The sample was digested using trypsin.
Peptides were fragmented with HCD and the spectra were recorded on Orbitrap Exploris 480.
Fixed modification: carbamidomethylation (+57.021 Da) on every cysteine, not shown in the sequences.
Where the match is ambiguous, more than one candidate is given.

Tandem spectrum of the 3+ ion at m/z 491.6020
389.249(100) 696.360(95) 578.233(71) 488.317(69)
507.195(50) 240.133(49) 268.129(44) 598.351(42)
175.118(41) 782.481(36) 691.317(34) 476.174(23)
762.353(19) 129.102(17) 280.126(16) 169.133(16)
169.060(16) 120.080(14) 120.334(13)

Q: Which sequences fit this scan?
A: KVEQILALAGCDR
Confidence: high, 99%

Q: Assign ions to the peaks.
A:
  175.118 y1
  507.195 y4
  578.233 y5
  691.317 y6
  762.353 y7
  598.351 b5
  782.481 b7